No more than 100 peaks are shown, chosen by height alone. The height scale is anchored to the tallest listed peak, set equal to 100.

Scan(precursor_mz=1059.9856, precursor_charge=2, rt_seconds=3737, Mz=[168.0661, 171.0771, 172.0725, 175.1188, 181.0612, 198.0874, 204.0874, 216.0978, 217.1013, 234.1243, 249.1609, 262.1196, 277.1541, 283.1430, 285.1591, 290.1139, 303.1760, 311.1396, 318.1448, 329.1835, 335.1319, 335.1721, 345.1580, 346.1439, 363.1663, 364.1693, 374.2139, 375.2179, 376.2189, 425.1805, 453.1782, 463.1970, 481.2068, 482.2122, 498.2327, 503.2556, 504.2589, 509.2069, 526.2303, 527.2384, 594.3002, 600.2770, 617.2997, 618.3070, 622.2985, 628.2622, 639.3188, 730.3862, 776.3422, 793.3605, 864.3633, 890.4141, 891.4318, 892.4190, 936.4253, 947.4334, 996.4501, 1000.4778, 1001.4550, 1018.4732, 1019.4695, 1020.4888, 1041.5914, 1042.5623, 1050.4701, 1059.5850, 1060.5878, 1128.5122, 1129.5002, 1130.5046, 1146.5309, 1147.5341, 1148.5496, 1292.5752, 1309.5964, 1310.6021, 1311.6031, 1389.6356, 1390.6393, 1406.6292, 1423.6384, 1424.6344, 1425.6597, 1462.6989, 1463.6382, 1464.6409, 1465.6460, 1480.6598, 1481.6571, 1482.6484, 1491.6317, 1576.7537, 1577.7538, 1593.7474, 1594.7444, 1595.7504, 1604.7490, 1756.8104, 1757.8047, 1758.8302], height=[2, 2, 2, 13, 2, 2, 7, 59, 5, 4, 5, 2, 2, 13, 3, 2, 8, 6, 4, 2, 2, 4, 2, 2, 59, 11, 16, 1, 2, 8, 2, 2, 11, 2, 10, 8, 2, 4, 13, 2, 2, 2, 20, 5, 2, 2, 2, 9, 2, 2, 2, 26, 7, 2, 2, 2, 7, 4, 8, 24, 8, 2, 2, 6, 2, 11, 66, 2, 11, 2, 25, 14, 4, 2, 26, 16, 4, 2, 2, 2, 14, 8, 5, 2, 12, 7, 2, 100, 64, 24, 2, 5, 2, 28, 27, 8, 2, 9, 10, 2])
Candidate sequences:
1) TNFYIGNYQQC(cam)INEAQR - 99%
Chemical formula: C91H135N27O30S; Calculated monoisotopic mass: 2117.9589 Da
Peaks accounted for: {"172.0725": "int GN", "175.1188": "y1", "198.0874": "b2-H2O", "216.0978": "b2", "217.1013": "b2 iso1", "234.1243": "int NF-CO", "249.1609": "int YI-CO", "262.1196": "int NF", "277.1541": "int YI", "283.1430": "int FY-CO", "303.1760": "y2", "311.1396": "int FY", "335.1721": "a3", "345.1580": "b3-H2O", "346.1439": "b3-NH3", "363.1663": "b3", "364.1693": "b3 iso1", "374.2139": "y3", "375.2179": "y3 iso1", "425.1805": "int NFY", "463.1970": "int GNYQ", "498.2327": "a4", "503.2556": "y4", "504.2589": "y4 iso1", "509.2069": "b4-NH3", "526.2303": "b4", "527.2384": "b4 iso1", "600.2770": "y5-NH3", "617.2997": "y5", "618.3070": "y5 iso1", "639.3188": "b5", "730.3862": "y6", "890.4141": "y7", "1001.4550": "y8-NH3", "1018.4732": "y8", "1019.4695": "y8 iso1", "1128.5122": "y9-H2O", "1129.5002": "y9-NH3", "1130.5046": "y9-NH3 iso1", "1146.5309": "y9", "1147.5341": "y9 iso1", "1292.5752": "y10-NH3", "1309.5964": "y10", "1310.6021": "y10 iso1", "1311.6031": "y10 iso2", "1423.6384": "y11", "1424.6344": "y11 iso1", "1463.6382": "y12-NH3", "1464.6409": "y12-NH3 iso1", "1465.6460": "y12-NH3 iso2", "1480.6598": "y12", "1481.6571": "y12 iso1", "1482.6484": "y12 iso2", "1593.7474": "y13", "1594.7444": "y13 iso1", "1595.7504": "y13 iso2", "1756.8104": "y14", "1757.8047": "y14 iso1"}

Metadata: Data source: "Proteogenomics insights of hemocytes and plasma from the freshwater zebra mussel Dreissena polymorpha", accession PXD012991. Sample organism: Dreissena polymorpha. Digestion of the proteins employed trypsin. The peptides were measured on Q Exactive.